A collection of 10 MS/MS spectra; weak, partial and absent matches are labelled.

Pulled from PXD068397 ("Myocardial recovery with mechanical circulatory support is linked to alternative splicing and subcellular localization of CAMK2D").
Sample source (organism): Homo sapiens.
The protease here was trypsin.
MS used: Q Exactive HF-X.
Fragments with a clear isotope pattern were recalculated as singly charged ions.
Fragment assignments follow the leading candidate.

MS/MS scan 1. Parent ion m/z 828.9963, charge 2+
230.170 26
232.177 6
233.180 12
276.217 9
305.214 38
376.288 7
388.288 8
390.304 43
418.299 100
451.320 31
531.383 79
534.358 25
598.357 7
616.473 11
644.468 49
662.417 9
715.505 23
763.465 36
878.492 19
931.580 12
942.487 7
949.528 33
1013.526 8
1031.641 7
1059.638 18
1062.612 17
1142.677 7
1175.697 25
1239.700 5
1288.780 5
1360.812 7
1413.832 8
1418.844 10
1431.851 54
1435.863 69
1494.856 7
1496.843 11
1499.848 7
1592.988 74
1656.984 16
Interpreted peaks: 451.320 y1 +K(+304.21), 598.357 y2 +M(+15.99), 942.487 y5 +DTQ, 1013.526 y6 +A, 1239.700 y8 +LI, 418.299 b1 +(+304.21)-I, 531.383 b2 +L, 644.468 b3 +I, 715.505 b4 +A, 931.580 b6 +DT, 1059.638 b7 +Q, 534.358 y2-64, 662.417 y3-64, 763.465 y4-64, 878.492 y5-64, 949.528 y6-64, 1062.612 y7-64, 1175.697 y8-64, 1142.677 b8-64, 390.304 a1, 616.473 a3, 1031.641 a7, 1656.984 p, 305.214 cleaved tag
Best candidate: (+304.21)-ILIADTQM(+15.99)K(+304.21), secure
Protein: Titin (TTN, Q8WZ42)
Organism: Homo sapiens

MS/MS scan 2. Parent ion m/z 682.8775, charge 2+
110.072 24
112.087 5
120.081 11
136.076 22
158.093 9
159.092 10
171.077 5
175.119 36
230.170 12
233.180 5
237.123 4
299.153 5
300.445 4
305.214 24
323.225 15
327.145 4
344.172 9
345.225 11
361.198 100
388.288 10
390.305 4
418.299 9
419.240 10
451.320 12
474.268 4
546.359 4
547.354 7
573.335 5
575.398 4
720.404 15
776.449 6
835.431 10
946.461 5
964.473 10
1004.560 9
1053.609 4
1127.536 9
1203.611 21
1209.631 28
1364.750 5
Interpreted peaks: 175.119 y1 +R, 361.198 y2 +W, 418.299 b1 +(+304.21)-L, 546.359 b2 +Q, 776.449 b4 +TE, 1004.560 b6 +LD, 158.093 y1-17, 344.172 y2-17, 390.305 a1, 1364.750 p, 112.087 R-17 immonium, 159.092 W immonium, 305.214 cleaved tag
Best candidate: (+304.21)-LQTELDWR, secure
Protein: Butyrophilin-like protein 9 (BTNL9, Q6UXG8)
Organism: Homo sapiens

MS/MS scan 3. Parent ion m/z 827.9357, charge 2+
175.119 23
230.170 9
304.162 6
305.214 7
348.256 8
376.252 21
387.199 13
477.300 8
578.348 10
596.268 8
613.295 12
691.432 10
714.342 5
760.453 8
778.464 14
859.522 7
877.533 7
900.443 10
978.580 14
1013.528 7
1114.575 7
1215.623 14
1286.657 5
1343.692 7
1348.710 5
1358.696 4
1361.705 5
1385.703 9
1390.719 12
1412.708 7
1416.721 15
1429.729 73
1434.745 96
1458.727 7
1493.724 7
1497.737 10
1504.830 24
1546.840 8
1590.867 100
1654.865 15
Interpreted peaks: 175.119 y1 +R, 304.162 y2 +E, 376.252 b1 +(+304.21)-A, 477.300 b2 +T, 578.348 b3 +T, 691.432 b4 +L, 778.464 b5 +S, 877.533 b6 +V, 978.580 b7 +T, 387.199 y3-64, 613.295 y5-64, 714.342 y6-64, 900.443 y8-64, 1013.528 y9-64, 1114.575 y10-64, 1215.623 y11-64, 760.453 b5-18, 859.522 b6-18, 348.256 a1, 1654.865 p, 305.214 cleaved tag
Best candidate: (+304.21)-ATTLSVTPEM(+15.99)ER, secure
Protein: Nebulette (NEBL, O76041)
Organism: Homo sapiens

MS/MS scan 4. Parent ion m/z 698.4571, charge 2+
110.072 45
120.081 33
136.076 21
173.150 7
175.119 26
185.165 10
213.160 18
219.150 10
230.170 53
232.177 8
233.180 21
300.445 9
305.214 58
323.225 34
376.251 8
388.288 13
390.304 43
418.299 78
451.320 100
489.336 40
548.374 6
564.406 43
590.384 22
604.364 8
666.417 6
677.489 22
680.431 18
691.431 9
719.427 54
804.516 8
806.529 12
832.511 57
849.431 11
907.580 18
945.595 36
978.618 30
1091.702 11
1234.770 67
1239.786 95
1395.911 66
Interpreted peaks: 451.320 y1 +K(+304.21), 564.406 y2 +L, 677.489 y3 +L, 806.529 y4 +E, 907.580 y5 +T, 978.618 y6 +A, 418.299 b1 +(+304.21)-I, 489.336 b2 +A, 590.384 b3 +T, 719.427 b4 +E, 832.511 b5 +L, 945.595 b6 +L, 390.304 a1, 691.431 a4, 804.516 a5, 1395.911 p, 305.214 cleaved tag
Best candidate: (+304.21)-IATELLK(+304.21), secure
Protein: Peroxidasin homolog (PXDN, Q92626)
Organism: Homo sapiens

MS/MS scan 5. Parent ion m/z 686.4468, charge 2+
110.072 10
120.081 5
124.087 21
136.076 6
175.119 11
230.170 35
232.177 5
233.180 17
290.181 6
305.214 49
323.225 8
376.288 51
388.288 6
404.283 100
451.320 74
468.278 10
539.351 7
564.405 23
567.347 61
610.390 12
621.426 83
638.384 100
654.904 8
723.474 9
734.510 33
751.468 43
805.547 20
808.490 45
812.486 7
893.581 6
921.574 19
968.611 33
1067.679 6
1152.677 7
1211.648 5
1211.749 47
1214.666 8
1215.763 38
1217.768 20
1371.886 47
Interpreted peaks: 451.320 y1 +K(+304.21), 564.405 y2 +I, 621.426 y3 +G, 734.510 y4 +I, 805.547 y5 +A, 968.611 y6 +Y, 404.283 b1 +(+304.21)-V, 567.347 b2 +Y, 638.384 b3 +A, 751.468 b4 +I, 808.490 b5 +G, 921.574 b6 +I, 376.288 a1, 539.351 a2, 610.390 a3, 723.474 a4, 893.581 a6, 1371.886 p, 136.076 Y immonium, 305.214 cleaved tag
Best candidate: (+304.21)-VYAIGIK(+304.21), secure
Protein: Collagen alpha-6(VI) chain (COL6A6, A6NMZ7)
Organism: Homo sapiens

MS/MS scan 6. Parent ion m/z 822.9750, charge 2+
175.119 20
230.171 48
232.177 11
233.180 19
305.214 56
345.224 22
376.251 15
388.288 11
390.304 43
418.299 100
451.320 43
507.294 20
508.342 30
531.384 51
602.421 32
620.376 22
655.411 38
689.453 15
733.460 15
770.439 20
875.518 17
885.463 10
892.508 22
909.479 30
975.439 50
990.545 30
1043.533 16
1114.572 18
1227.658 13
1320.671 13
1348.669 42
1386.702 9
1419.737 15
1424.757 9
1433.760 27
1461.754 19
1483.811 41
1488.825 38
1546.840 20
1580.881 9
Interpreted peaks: 451.320 y1 +K(+304.21), 508.342 y2 +G, 655.411 y3 +F, 770.439 y4 +D, 885.463 y5 +D, 1043.533 y7 +SA, 1114.572 y8 +A, 1227.658 y9 +L, 418.299 b1 +(+304.21)-L, 531.384 b2 +L, 602.421 b3 +A, 689.453 b4 +S, 875.518 b6 +AD, 990.545 b7 +D, 390.304 a1, 305.214 cleaved tag
Best candidate: (+304.21)-LLASADDFGK(+304.21), secure
Protein: Echinoderm microtubule-associated protein-like 2 (EML2, O95834)
Organism: Homo sapiens

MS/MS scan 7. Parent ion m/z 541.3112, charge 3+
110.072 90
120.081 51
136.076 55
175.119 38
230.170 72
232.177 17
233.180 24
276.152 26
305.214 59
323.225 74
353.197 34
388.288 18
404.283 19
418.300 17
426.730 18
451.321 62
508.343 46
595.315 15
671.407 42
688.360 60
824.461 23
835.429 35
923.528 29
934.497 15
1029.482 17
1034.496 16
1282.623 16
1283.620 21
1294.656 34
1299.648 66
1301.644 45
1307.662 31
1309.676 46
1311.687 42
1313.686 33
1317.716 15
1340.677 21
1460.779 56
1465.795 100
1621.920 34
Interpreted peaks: 451.321 y1 +K(+304.21), 508.343 y2 +G, 671.407 y3 +Y, 353.197 b3^2 +(+304.21)-ERD, 426.730 b4^2 +F, 688.360 b3-17, 835.429 b4-17, 934.497 b5-17, 1621.920 p, 120.081 F immonium, 136.076 Y immonium, 305.214 cleaved tag
Best candidate: (+304.21)-ERDFVYGK(+304.21), secure
Protein: F-box only protein 40 (FBXO40, Q9UH90)
Organism: Homo sapiens

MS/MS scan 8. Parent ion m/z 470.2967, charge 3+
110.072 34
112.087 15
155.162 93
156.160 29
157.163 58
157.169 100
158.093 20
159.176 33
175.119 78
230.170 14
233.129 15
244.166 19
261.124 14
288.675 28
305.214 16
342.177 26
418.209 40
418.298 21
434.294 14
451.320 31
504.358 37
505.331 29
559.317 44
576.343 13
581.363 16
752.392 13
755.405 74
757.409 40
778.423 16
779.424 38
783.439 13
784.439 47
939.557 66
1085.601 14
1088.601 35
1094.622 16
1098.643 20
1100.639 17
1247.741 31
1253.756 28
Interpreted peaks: 451.320 y1 +K(+304.21), 576.343 b2 +(+304.21)-RD, 288.675 b2^2, 434.294 y1-17, 559.317 b2-17, 112.087 R-17 immonium, 305.214 cleaved tag
Best candidate: (+304.21)-RDPATLK(+304.21), favoured

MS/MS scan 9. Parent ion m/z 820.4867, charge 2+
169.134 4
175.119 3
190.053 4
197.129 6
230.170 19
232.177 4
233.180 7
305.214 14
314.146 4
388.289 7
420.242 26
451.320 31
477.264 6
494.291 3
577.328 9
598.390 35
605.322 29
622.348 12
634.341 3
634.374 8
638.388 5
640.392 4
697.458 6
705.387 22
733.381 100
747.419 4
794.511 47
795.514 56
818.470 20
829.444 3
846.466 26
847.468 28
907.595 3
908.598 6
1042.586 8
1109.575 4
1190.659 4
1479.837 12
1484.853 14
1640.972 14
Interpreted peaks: 451.320 y1 +K(+304.21), 598.390 y2 +F, 697.458 y3 +V, 794.511 y4 +P, 907.595 y5 +I, 420.242 b1 +(+304.21)-D, 477.264 b2 +G, 605.322 b3 +Q, 733.381 b4 +Q, 846.466 b5 +I, 1042.586 b7 +PV, 829.444 b5-17, 577.328 a3, 705.387 a4, 818.470 a5, 169.134 int. PV-28, 197.129 int. PV, 314.146 int. GQQ, 305.214 cleaved tag, 847.468 b5 iso1
Best candidate: (+304.21)-DGQQIPVFK(+304.21), secure
Protein: Cytochrome c oxidase assembly factor 1 homolog (COA1, Q9GZY4)
Organism: Homo sapiens

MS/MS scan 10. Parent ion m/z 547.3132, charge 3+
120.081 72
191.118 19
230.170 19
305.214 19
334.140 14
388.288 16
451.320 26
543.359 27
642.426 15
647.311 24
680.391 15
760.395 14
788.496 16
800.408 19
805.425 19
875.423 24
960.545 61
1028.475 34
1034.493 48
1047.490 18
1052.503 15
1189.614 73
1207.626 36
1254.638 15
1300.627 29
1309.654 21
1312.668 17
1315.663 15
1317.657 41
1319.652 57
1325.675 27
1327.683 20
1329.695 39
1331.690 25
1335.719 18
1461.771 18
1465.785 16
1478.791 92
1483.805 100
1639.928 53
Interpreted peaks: 451.320 y1 +K(+304.21), 680.391 y3 +ND, 788.496 b4, 960.545 b6 +GD, 1189.614 b8 +ND, 543.359 b2-17, 642.426 b3-17, 1639.928 p, 305.214 cleaved tag
Best candidate: (+304.21)-VRVEGDNDK(+304.21), probable
Protein: RNA-binding protein FXR2 (FXR2, P51116)
Organism: Homo sapiens